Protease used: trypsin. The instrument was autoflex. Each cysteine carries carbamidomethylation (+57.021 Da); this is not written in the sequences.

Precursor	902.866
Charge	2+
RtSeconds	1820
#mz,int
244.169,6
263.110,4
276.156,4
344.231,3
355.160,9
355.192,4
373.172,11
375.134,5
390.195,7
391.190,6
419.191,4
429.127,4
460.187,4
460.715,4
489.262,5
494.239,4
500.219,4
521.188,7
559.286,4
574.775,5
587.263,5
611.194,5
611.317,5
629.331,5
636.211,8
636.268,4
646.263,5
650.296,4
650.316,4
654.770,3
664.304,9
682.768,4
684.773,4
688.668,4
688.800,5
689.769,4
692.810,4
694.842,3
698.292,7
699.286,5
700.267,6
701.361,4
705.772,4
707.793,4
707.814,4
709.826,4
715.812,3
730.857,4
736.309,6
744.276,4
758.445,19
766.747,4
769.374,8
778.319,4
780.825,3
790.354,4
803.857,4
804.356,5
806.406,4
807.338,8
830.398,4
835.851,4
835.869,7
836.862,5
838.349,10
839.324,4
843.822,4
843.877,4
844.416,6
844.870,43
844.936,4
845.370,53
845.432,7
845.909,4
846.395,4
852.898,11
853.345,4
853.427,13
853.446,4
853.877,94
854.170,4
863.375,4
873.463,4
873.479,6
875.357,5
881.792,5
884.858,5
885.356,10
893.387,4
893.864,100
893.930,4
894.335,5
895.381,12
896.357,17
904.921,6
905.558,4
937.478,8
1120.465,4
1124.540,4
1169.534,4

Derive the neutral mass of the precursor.
1803.717 Da, which is the difference m/z − 1.00728 multiplied by 2.

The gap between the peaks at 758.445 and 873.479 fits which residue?
The gap is 115.034, which matches aspartate (D), residue mass 115.027.

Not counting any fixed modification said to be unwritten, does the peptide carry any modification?
Yes. Present: phosphorylation on S6.

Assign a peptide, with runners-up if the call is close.
EFDEDS(+79.97)EDRLVNEK (confident)

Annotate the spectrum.
276.156 y2 +EK | 390.195 y3 +N | 489.262 y4 +V | 758.445 y6 +RL | 873.479 y7 +D | 1169.534 y9 +S(+79.97)E | 838.349 y13(2+) | 521.188 b4 | 636.211 b5 +D | 373.172 y3-NH3 | 698.292 y11-H2O(2+) | 715.812 y12-H3PO4(2+) | 780.825 b13-H3PO4(2+) | 853.877 p-H3PO4(2+) | 893.864 p-H2O(2+)

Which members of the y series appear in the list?
y2, y3, y4, y6, y7, y9 and y13.